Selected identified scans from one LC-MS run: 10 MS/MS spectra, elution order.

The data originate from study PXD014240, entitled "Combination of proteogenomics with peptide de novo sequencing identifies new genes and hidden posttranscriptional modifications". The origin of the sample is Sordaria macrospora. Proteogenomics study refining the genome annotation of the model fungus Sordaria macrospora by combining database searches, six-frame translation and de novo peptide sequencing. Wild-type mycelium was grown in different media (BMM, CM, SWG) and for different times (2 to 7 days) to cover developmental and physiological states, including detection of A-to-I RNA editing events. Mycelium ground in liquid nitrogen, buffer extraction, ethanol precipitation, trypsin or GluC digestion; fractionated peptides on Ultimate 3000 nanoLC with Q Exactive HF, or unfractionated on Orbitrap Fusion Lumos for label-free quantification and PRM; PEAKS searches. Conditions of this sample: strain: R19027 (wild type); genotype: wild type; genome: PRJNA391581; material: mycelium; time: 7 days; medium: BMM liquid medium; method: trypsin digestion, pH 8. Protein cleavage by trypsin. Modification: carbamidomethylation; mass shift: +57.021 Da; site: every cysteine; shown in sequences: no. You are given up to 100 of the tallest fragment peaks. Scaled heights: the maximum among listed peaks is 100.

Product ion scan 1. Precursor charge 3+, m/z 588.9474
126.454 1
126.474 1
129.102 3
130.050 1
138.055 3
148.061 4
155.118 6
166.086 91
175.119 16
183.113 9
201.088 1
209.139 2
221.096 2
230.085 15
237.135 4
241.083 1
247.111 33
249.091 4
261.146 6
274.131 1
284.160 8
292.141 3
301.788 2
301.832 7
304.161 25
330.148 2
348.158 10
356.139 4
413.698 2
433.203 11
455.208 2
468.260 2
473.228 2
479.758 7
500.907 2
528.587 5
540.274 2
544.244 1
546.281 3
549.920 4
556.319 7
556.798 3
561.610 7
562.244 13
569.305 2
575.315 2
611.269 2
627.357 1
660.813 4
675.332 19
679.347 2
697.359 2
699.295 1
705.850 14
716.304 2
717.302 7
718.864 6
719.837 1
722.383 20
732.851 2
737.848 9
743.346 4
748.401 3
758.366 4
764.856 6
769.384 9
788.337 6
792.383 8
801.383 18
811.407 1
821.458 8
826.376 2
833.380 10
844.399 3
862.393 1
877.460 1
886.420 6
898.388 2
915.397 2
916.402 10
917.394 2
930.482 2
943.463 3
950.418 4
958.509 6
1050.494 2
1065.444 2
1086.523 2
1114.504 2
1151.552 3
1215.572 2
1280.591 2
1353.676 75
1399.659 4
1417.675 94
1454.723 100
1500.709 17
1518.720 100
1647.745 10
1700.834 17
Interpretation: VM(+15.99)TPVRDGAM(+15.99)LEEER
How sure: 99%
Source protein: Uncharacterized protein (SMACR_07505, A0A8S8ZHL2) | Position in protein: 324-338 | Measured neutral mass: 1763.820 Da | Order taken from the database: V5-R6, G8-A9
Labelled peaks: 175.119 is y1, 183.113 is b2-CH4SO, 247.111 is b2, 284.160 is b3-CH4SO, 304.161 is y2, 330.148 is b3-H2O, 348.158 is b3, 433.203 is y3, 473.228 is y12^3, 544.244 is y4-H2O, 562.244 is y4, 660.813 is y11^2, 675.332 is y5, 758.366 is y6-CH4SO, 801.383 is y14-CH4SO^2, 833.380 is y14^2, 886.420 is y8-CH4SO, 943.463 is b9, 950.418 is y8, 1065.444 is y9, 1353.676 is y12-CH4SO, 1399.659 is y12-H2O, 1417.675 is y12, 1454.723 is y13-CH4SO, 1500.709 is y13-H2O, 1518.720 is y13, 1647.745 is y14-H2O

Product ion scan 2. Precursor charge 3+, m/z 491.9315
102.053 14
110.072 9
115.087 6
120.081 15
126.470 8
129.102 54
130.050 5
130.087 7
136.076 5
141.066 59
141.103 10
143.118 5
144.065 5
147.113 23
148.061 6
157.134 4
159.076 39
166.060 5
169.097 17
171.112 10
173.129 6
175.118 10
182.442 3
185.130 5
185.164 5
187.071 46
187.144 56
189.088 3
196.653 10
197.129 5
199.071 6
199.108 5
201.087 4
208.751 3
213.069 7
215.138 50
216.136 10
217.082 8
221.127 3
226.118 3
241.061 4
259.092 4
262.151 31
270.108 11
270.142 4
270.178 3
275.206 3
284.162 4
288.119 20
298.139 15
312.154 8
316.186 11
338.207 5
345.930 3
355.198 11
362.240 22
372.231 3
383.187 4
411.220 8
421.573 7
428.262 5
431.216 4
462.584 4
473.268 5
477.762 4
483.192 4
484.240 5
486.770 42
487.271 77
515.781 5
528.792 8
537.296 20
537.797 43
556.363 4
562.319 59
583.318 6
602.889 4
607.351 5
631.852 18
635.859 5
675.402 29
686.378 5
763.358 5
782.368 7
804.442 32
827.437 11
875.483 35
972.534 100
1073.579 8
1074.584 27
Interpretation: ADTLTPAELAESKK
How sure: 99%
Source protein: Septin-type G domain-containing protein (SMACR_06002, A0A8S8ZEW2) | Position in protein: 170-183 | Measured neutral mass: 1472.773 Da | Order taken from the database: A1-D2, A10-E11
Labelled peaks: 129.102 is y1-H2O, 130.087 is y1-NH3, 141.103 is int(PA-CO), 147.113 is y1, 157.134 is int(LA-CO), 159.076 is a2, 169.097 is int(PA), 171.112 is int(TP-CO), 185.130 is int(LA), 187.071 is b2, 187.144 is int(TL-CO), 189.088 is int(DT-CO), 197.129 is int(TL-H2O), 199.071 is int(DT-H2O), 199.108 is int(TP), 201.087 is int(AE), 215.138 is int(TL), 217.082 is int(DT), 270.108 is b3-H2O, 270.142 is int(TPA), 275.206 is y2, 288.119 is b3, 298.139 is int(PAE), 316.186 is int(TLT), 338.207 is y6^2, 362.240 is y3, 383.187 is b4-H2O, 411.220 is int(PAEL), 431.216 is int(DTLT), 473.268 is y4-H2O, 477.762 is y9-H2O^2, 484.240 is b5-H2O, 486.770 is y9^2, 537.296 is y10^2, 562.319 is y5, 675.402 is y6, 804.442 is y7, 875.483 is y8, 972.534 is y9, 1073.579 is y10

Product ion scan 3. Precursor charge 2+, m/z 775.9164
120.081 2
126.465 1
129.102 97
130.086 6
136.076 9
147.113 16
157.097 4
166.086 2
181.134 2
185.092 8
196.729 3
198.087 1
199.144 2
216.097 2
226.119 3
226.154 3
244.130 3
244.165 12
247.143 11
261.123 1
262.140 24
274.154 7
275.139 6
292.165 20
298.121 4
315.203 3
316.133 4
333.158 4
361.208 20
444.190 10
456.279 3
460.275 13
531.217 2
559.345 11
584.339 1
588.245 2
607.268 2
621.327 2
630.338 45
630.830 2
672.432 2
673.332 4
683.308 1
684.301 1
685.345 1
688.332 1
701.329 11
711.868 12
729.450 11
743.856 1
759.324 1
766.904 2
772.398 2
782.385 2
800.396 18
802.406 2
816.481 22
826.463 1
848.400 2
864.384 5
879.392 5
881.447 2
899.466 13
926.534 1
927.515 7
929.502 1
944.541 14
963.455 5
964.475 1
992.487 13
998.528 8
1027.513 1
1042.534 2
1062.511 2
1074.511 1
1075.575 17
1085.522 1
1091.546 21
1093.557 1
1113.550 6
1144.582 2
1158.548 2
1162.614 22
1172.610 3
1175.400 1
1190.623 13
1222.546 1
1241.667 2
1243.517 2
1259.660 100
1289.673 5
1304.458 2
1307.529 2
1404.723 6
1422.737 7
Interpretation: KYPSMQSGIVVVDK
How sure: 99%
Source protein: Uncharacterized protein (SMACR_06038, A0A8S8ZFW5) | Position in protein: 410-423 | Measured neutral mass: 1549.818 Da | Order taken from the database: none
Labelled peaks: 129.102 is y1-H2O, 130.086 is y1-NH3, 136.076 is Y immonium, 147.113 is y1, 157.097 is int(PS-CO), 185.092 is int(PS), 198.087 is int(QS-H2O), 199.144 is int(VV), 216.097 is int(QS), 244.130 is y2-H2O, 261.123 is int(YP), 262.140 is y2, 274.154 is b2-H2O, 275.139 is b2-NH3, 292.165 is b2, 298.121 is int(PSM-H2O), 316.133 is int(PSM), 361.208 is y3, 444.190 is int(PSMQ), 460.275 is y4, 559.345 is y5, 588.245 is int(PSMQSG), 621.327 is y12-H2O^2, 630.338 is y12^2, 672.432 is y6, 711.868 is y13^2, 729.450 is y7, 766.904 is precursor-H2O^2, 816.481 is y8, 926.534 is y9-H2O, 927.515 is y9-NH3, 944.541 is y9, 992.487 is b9, 1075.575 is y10, 1091.546 is b10, 1162.614 is y11, 1172.610 is b11-H2O, 1190.623 is b11, 1259.660 is y12, 1404.723 is b13, 1422.737 is y13

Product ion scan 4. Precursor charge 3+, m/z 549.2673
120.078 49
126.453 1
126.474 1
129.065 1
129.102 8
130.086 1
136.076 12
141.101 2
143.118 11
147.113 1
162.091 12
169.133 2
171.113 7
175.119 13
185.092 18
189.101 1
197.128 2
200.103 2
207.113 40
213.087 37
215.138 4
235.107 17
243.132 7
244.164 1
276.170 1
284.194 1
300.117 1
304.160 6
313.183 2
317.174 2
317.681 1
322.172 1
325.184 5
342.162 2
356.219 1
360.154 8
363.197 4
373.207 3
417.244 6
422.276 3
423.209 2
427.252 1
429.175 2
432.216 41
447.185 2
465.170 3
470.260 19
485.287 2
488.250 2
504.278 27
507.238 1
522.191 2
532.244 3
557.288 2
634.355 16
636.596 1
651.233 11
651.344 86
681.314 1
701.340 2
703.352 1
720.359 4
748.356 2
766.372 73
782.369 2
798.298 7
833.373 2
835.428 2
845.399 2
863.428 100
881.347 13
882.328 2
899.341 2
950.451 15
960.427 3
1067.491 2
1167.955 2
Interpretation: (-17.03)-QTHDGEFTLPDFKK
How sure: 99%
Source protein: ER membrane protein complex subunit 2 (SMACR_08351, A0A8S8ZQM2) | Position in protein: 251-264 | Measured neutral mass: 1644.780 Da | Order taken from the database: Q1-T2, H3-D4, P10-D11, F12-K13
Labelled peaks: 120.078 is F immonium, 129.102 is y1-H2O, 130.086 is y1-NH3, 147.113 is y1, 185.092 is a2, 213.087 is b2, 317.681 is y5^2, 360.154 is int(PDF), 422.276 is y3, 465.170 is b4, 488.250 is int(PDFK), 522.191 is b5, 634.355 is y5, 651.233 is b6, 798.298 is b7, 881.347 is b8-H2O, 882.328 is b8-NH3, 899.341 is b8
Likely co-fragmented peptide: FSPDFSIER (2+, m/z 549.27): 175.119 is y1, 235.107 is b2, 304.160 is y2, 417.244 is y3, 447.185 is b4, 504.278 is y4, 651.344 is y5, 766.372 is y6, 863.428 is y7, 950.451 is y8

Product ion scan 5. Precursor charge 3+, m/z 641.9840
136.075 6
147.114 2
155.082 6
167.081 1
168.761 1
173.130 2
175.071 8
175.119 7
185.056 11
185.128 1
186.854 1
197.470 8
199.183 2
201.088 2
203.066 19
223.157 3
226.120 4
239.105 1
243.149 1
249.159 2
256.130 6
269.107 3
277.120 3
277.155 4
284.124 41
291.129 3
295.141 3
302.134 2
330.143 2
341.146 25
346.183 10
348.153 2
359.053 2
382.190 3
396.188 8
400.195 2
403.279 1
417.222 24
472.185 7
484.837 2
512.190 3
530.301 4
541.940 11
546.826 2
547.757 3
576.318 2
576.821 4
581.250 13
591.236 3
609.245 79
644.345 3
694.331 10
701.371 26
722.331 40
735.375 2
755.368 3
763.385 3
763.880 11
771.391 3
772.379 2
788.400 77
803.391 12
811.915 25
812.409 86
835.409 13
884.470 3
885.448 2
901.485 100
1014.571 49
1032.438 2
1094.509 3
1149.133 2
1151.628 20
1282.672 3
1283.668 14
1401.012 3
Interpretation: DSVPGADMHILSGNLAGNR
How sure: 99%
Source protein: Leukotriene A-4 hydrolase homolog (SMACR_09169, A0A8S9A0X3) | Position in protein: 910-928 | Measured neutral mass: 1922.930 Da | Order taken from the database: D1-S2, G5-D7, G17-N18
Labelled peaks: 155.082 is int(PG), 175.071 is a2, 175.119 is y1, 185.056 is b2-H2O, 185.128 is int(LA), 203.066 is b2, 226.120 is int(PGA), 269.107 is int(MH), 284.124 is b3-H2O, 302.134 is b3, 341.146 is int(PGAD), 346.183 is y3, 382.190 is int(MHI), 400.195 is y4-NH3, 417.222 is y4, 472.185 is int(PGADM), 530.301 is y5, 576.318 is y11^2, 609.245 is int(PGADMH), 644.345 is y6, 701.371 is y7, 763.385 is y15^2, 788.400 is y8, 803.391 is y16-NH3^2, 811.915 is y16^2, 884.470 is y9-NH3, 901.485 is y9, 1014.571 is y10, 1151.628 is y11, 1282.672 is y12

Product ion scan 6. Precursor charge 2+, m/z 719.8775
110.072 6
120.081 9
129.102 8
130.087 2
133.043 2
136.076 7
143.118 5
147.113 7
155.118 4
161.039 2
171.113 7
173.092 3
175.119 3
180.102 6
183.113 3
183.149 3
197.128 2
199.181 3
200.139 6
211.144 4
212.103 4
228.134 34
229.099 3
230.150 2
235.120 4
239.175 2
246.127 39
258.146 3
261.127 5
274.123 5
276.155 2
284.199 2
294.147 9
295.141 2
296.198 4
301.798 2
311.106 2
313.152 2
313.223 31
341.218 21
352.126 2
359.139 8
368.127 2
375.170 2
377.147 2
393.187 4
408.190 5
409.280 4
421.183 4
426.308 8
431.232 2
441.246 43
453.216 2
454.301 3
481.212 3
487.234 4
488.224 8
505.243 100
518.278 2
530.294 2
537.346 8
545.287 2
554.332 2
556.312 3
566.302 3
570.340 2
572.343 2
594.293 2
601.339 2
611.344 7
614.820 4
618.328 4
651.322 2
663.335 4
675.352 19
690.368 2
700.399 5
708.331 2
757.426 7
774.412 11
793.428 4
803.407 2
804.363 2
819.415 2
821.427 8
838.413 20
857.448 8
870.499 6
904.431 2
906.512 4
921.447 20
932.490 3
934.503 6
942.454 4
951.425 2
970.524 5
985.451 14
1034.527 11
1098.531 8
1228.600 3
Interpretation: LGGLLM(+15.99)YGIPNM(+15.99)K
How sure: 99%
Source protein: Glutamate synthase [NADH] (SMACR_02431, A0A8S8ZNE8) | Position in protein: 1790-1802 | Measured neutral mass: 1437.740 Da | Order taken from the database: none
Labelled peaks: 129.102 is y1-H2O, 130.087 is y1-NH3, 136.076 is Y immonium, 143.118 is a2, 147.113 is y1, 171.113 is b2, 183.149 is int(IP-CO), 200.139 is a3, 211.144 is int(IP), 212.103 is int(PN), 228.134 is b3, 230.150 is y2-CH4SO, 261.127 is int(LM(+15.99)), 284.199 is int(GLL), 294.147 is y2, 311.106 is int(M(+15.99)Y), 313.223 is a4, 341.218 is b4, 359.139 is int(PNM(+15.99)), 368.127 is int(M(+15.99)YG), 408.190 is y3, 426.308 is a5, 431.232 is int(GLLM(+15.99)), 441.246 is y4-CH4SO, 454.301 is b5, 481.212 is int(LM(+15.99)YG), 487.234 is y4-H2O, 488.224 is y4-NH3, 505.243 is y4, 554.332 is y5-CH4SO, 601.339 is b6, 618.328 is y5, 663.335 is y12^2, 675.352 is y6, 700.399 is b7-CH4SO, 757.426 is b8-CH4SO, 774.412 is y7-CH4SO, 793.428 is a8, 803.407 is b8-H2O, 821.427 is b8, 838.413 is y7, 906.512 is a9, 921.447 is y8-CH4SO, 934.503 is b9, 985.451 is y8, 1034.527 is y9-CH4SO, 1098.531 is y9

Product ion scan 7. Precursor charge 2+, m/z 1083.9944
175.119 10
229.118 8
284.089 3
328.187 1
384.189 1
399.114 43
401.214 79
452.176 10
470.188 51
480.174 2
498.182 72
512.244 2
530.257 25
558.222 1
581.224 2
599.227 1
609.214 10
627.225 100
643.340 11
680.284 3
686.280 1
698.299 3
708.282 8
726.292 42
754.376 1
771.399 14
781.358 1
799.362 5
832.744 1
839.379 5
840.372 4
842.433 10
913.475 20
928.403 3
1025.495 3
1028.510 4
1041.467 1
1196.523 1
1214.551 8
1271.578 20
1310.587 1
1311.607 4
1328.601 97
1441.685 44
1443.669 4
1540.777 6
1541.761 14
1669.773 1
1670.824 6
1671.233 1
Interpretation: (-17.03)-QGDDVEVIGGEGDAAQLEPER
How sure: 99%
Source protein: FAD dependent oxidoreductase domain-containing protein (SMACR_05463, A0A8S8ZLA0) | Position in protein: 175-195 | Measured neutral mass: 2165.974 Da | Order taken from the database: Q1-D3, E11-G12, P19-E20
Labelled peaks: 175.119 is y1, 229.118 is int(VE), 284.089 is b3, 328.187 is int(VEV), 384.189 is y3-NH3, 399.114 is b4, 401.214 is y3, 470.188 is a5, 480.174 is b5-H2O, 498.182 is b5, 512.244 is y4-H2O, 530.257 is y4, 599.227 is a6, 609.214 is b6-H2O, 627.225 is b6, 643.340 is y5, 698.299 is a7, 708.282 is b7-H2O, 726.292 is b7, 754.376 is y6-NH3, 771.399 is y6, 839.379 is b8, 842.433 is y7, 913.475 is y8, 1028.510 is y9, 1214.551 is y11, 1271.578 is y12, 1310.587 is y13-H2O, 1328.601 is y13, 1441.685 is y14, 1540.777 is y15

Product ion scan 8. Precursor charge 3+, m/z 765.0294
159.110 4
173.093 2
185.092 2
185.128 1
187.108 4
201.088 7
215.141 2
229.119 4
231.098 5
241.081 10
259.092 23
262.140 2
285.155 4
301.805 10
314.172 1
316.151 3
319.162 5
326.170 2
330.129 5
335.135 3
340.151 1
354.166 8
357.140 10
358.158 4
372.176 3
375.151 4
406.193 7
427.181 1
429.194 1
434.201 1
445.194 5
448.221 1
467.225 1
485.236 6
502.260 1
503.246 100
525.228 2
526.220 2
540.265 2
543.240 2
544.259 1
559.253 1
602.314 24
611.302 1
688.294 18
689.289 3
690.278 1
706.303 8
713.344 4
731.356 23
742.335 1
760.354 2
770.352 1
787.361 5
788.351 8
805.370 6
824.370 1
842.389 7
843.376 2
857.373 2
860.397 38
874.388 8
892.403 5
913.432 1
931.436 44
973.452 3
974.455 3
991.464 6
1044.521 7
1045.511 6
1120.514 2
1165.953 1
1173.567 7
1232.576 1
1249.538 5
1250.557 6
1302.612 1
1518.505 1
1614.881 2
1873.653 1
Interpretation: EEIGNYVSVEELAEEVPSGDK
How sure: 99%
Source protein: proteasome endopeptidase complex (SMACR_04903, A0A8S8ZRG3) | Position in protein: 249-269 | Measured neutral mass: 2292.066 Da | Order taken from the database: D20-K21
Labelled peaks: 173.093 is int(AE-CO), 185.092 is int(PS), 185.128 is int(LA), 187.108 is int(VS), 201.088 is int(AE), 229.119 is int(VE), 231.098 is a2, 241.081 is b2-H2O, 259.092 is b2, 262.140 is y2, 285.155 is int(IGN), 314.172 is int(ELA), 316.151 is int(SVE), 319.162 is y3, 326.170 is int(EVP), 330.129 is int(AEE), 335.135 is int(GNY), 340.151 is int(VEE-H2O), 354.166 is b3-H2O, 357.140 is int(PSGD), 358.158 is int(VEE), 372.176 is b3, 406.193 is y4, 429.194 is b4, 434.201 is int(GNYV), 445.194 is int(SVEE), 448.221 is int(IGNY), 485.236 is y5-H2O, 503.246 is y5, 525.228 is b5-H2O, 543.240 is b5, 602.314 is y6, 688.294 is b6-H2O, 706.303 is b6, 713.344 is y7-H2O, 731.356 is y7, 787.361 is b7-H2O, 788.351 is b7-NH3, 805.370 is b7, 842.389 is y8-H2O, 843.376 is y8-NH3, 860.397 is y8, 874.388 is b8-H2O, 892.403 is b8, 913.432 is y9-H2O, 931.436 is y9, 991.464 is b9, 1044.521 is y10, 1120.514 is b10, 1173.567 is y11, 1302.612 is y12

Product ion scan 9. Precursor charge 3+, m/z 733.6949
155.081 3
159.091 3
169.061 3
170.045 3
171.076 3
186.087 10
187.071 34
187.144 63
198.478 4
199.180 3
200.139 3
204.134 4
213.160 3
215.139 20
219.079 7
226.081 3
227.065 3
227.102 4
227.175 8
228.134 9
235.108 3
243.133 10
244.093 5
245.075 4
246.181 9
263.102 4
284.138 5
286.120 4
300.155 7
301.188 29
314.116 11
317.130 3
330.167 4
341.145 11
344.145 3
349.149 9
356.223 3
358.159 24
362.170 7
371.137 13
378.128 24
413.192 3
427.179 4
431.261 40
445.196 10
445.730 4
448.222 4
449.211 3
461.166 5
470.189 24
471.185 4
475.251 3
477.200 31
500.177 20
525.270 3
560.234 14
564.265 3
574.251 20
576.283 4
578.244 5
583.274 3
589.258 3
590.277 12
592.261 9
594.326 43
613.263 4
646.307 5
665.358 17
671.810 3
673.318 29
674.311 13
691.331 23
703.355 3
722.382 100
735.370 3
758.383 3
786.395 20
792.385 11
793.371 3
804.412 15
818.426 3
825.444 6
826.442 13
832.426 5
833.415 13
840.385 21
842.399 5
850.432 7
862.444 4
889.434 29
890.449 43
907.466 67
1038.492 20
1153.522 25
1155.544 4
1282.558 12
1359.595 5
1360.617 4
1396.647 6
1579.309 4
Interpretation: TIDDFVILEDMGQGAYGQVK
How sure: 99%
Source protein: non-specific serine/threonine protein kinase (SMACR_07070, A0A8S8ZJ59) | Position in protein: 955-974 | Measured neutral mass: 2198.063 Da | Order taken from the database: T1-I2, G17-Q18, V19-K20
Labelled peaks: 186.087 is int(GQ), 187.144 is a2, 199.180 is int(IL-CO), 200.139 is int(QV-CO), 213.160 is int(VI), 215.139 is b2, 227.065 is int(ED-H2O), 227.175 is int(IL), 228.134 is int(QV), 235.108 is int(AY), 243.133 is int(LE), 245.075 is int(ED), 246.181 is y2, 263.102 is int(DF), 317.130 is int(MGQ), 330.167 is b3, 344.145 is int(IDD), 349.149 is int(YGQ), 358.159 is int(LED), 362.170 is int(DFV), 378.128 is int(DDF), 427.179 is b4-H2O, 431.261 is y4, 445.196 is b4, 445.730 is y9-NH3^2, 475.251 is int(DFVI), 477.200 is int(DDFV), 564.265 is a5, 574.251 is b5-H2O, 592.261 is b5, 594.326 is y5, 665.358 is y6, 673.318 is b6-H2O, 691.331 is b6, 722.382 is y7, 786.395 is b7-H2O, 804.412 is b7, 833.415 is y8-NH3, 850.432 is y8, 890.449 is y9-NH3, 907.466 is y9, 1038.492 is y10, 1153.522 is y11, 1282.558 is y12

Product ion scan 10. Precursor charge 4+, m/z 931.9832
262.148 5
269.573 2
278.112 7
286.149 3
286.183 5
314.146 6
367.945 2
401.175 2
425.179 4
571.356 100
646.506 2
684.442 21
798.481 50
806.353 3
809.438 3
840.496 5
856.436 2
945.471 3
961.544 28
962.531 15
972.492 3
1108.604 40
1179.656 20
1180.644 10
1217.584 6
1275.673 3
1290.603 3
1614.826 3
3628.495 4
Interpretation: GANASQSDFGIKNPNQQTDKLFAIAFYNLPLVSR
How sure: 90%
Source protein: DNA replication licensing factor MCM6 (SMACR_07160, A0A8S8ZTQ8) | Position in protein: 198-231 | Measured neutral mass: 3723.904 Da | Order taken from the database: G1-A4, Q6-N13, P14-I24, P30-V32, S33-R34
Labelled peaks: 262.148 is y2, 278.112 is int(YN), 286.149 is a4, 286.183 is y5^2, 314.146 is b4, 401.175 is b5, 425.179 is int(FYN), 571.356 is y5, 684.442 is y6, 798.481 is y7, 961.544 is y8, 1108.604 is y9, 1179.656 is y10, 1290.603 is b13